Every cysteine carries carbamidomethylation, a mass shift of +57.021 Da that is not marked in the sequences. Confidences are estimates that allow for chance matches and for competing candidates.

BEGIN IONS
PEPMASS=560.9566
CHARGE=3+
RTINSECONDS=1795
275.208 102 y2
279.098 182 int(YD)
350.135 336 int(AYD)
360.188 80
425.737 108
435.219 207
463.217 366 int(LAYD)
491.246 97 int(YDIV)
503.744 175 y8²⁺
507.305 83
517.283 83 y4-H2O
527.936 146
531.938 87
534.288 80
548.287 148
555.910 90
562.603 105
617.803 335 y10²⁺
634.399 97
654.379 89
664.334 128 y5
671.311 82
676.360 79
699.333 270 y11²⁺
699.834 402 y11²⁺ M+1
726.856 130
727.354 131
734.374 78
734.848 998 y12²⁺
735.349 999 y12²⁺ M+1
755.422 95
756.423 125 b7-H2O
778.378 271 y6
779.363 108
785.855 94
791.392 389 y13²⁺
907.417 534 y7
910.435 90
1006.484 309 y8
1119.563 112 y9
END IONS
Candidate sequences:
1. VLAYDIVENEEMKK (prob. 99%)
Modified residues: none | Formula: C74H121N17O25S | Explained intensity: 74% | Bond coverage: 10 of 13 | Measured neutral mass: 1679.848 Da

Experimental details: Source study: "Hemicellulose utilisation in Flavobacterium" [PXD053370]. Taxon: Flavobacterium sp. F52. Sample details: strain: DSM2064 (UW101); material: whole cells; medium: minimal A medium with glucose. Enzyme: trypsin. Recorded on Orbitrap Fusion.